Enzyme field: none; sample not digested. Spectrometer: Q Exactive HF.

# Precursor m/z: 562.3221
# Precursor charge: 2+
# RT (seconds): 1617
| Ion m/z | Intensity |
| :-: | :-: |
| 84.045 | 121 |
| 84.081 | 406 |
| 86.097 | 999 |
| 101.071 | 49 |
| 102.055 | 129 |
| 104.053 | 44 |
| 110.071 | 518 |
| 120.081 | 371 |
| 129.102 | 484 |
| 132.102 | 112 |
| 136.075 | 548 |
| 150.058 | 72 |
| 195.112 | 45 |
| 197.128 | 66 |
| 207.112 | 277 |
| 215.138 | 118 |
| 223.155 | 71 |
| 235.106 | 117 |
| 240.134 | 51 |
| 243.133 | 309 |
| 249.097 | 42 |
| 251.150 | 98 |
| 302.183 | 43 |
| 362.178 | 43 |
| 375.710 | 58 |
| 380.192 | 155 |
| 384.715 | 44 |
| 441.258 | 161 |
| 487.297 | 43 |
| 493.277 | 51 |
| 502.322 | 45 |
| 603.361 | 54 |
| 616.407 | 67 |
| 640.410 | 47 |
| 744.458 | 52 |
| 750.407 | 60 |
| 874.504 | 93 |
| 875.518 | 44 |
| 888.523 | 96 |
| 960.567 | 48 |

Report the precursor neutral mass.
Applying (m/z − 1.00728) × 2 yields 1122.630 Da.

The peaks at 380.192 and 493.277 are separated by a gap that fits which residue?
A gap of 113.085 fits leucine or isoleucine (L/I), residue mass 113.084.

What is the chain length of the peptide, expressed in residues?
It has 9 residues.

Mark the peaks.
132.10 is y(1) +L, 502.32 is y(4) +KLE, 441.26 is y(7)++ +HLE, 243.13 is b(2) +LE, 380.19 is b(3) +H, 493.28 is b(4) +L, 750.41 is b(6) +EK, 375.71 is b(6)++, 362.18 is b(3)-H2O, 215.14 is a(2), 223.16 is internal-HL-CO, 251.15 is internal-HL, 84.05 is E-H2O immonium, 84.08 is K-NH3 immonium, 86.10 is L/I immonium, 102.06 is E immonium, 110.07 is H immonium

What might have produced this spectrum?
- LEHLEKLEL - 99%

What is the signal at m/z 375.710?
The ion at m/z 375.710 is b(6)++, corresponding to the first 6 residues (LEHLEK), charge 2+.